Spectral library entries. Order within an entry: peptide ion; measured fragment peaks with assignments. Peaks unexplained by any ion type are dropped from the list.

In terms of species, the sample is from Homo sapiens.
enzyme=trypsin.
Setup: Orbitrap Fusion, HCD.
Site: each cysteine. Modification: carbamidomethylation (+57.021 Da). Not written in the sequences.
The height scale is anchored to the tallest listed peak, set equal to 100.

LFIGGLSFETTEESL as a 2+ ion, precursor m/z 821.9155
102.055 6 imm E
132.102 13 y1
219.134 100 y2
233.165 6 a2
259.093 9 int(EE)
261.160 30 b2
330.167 12 y3-H2O
348.177 21 y3
360.141 6 int(TEE)
374.245 20 b3
431.266 6 b4
459.211 4 y4-H2O
461.189 7 int(ETTE)
477.221 9 y4
488.288 10 b5
573.377 9 a6
578.268 12 y5
601.372 46 b6
679.316 22 y6
688.404 15 b7
808.360 16 y7
812.910 24 p-H2O++
817.463 8 b8-H2O
835.473 12 b8
946.505 5 b9-H2O
955.427 11 y8
964.516 25 b9
1024.448 4 y9-H2O
1042.460 21 y9
1047.551 5 b10-H2O
1065.564 15 b10
1148.597 8 b11-H2O
1166.610 13 b11
1251.579 5 y12-H2O
1269.586 21 y12
1277.642 11 b12-H2O
1295.655 26 b12
1406.685 8 b13-H2O
1424.698 52 b13
1493.717 12 b14-H2O
1511.730 7 b14
Estimated confidence: secure, 99%

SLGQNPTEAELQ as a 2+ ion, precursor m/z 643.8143
130.050 26 y1-NH3
147.076 100 y1
173.129 14 a2
201.123 10 b2
242.150 8 y2-H2O
243.134 5 y2-NH3
260.161 58 y2
371.193 5 y3-H2O
386.205 8 b4
389.204 7 y3
460.241 23 y4
482.236 5 b5-H2O
483.220 6 b5-NH3
500.247 35 b5
528.230 5 int(PTEAE)
589.284 5 y5
634.813 4 p-H2O++
641.318 6 int(PTEAEL)
698.347 4 b7
787.385 41 y7
809.379 8 b8-H2O
810.368 6 b8-NH3
827.391 26 b8
898.425 13 b9
901.428 9 y8
1009.466 10 b10-H2O
1010.451 12 b10-NH3
1027.470 63 b10
1112.558 4 a11
1122.544 15 b11-H2O
1123.539 17 b11-H2O 13C
1140.554 59 b11
Estimated confidence: secure, 99%